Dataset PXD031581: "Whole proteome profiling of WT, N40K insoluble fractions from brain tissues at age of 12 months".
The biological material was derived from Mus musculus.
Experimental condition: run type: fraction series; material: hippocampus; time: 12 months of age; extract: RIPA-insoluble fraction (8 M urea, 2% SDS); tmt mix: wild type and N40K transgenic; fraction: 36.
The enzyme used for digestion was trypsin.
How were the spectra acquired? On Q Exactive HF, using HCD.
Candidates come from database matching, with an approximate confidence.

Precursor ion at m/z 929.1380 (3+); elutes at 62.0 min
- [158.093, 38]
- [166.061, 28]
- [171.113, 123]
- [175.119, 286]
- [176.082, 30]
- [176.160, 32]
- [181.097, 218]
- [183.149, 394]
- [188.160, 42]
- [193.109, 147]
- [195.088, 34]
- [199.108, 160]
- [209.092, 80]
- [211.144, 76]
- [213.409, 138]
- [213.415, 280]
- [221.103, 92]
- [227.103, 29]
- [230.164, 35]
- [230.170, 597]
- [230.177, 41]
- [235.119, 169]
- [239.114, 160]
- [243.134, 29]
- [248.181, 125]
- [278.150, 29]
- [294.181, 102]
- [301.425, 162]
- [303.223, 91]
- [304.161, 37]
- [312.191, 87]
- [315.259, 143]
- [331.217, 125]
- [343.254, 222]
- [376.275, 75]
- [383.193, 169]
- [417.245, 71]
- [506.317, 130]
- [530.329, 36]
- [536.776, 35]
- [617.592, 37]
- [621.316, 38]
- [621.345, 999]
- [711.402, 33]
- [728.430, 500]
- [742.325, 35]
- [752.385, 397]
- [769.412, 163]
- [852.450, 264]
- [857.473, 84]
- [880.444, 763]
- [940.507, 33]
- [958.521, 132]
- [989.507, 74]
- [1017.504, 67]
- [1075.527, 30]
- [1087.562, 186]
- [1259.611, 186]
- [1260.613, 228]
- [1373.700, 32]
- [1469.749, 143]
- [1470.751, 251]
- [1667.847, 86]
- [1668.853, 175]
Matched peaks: 158.093: y_1-NH3 | 171.113: internal IG | 175.119: y_1 | 181.097: internal TP-H2O | 183.149: internal PI-CO | 199.108: internal TP | 209.092: internal EP-H2O | 211.144: internal PI | 221.103: internal HT-H2O | 227.103: internal EP | 230.170: intact tag | 239.114: internal HT | 243.134: internal IE | 294.181: internal TPI-H2O | 304.161: y_2 | 312.191: internal TPI | 315.259: a_1 | 343.254: b_1 | 383.193: internal PIGD | 417.245: y_3 | 506.317: b_2 | 530.329: y_4 | 621.345: b_3 | 711.402: y_6-NH3 | 728.430: y_6 | 752.385: b_4 | 852.450: a_5 | 857.473: y_7 | 880.444: b_5 | 940.507: y_8-H2O | 958.521: y_8 | 989.507: a_6 | 1017.504: b_6 | 1087.562: y_9 | 1259.611: y_11 | 1260.613: y_11 isotope | 1469.749: y_13 | 1470.751: y_13 isotope | 1667.847: y_15
Rank 1: (tmt)-LYDMQHTPTPIGDETEPTIIER - 99%
Modified residues: a TMT 6/10/11-plex tag on the N-terminus
Chemical formula: C119[13C]4H194N29[15N]O41S
Theoretical neutral mass: 2784.3843 Da
Protein: GATOR2 complex protein MIOS (Mios, Q8VE19)
Protein positions: 295-316
Species: Mus musculus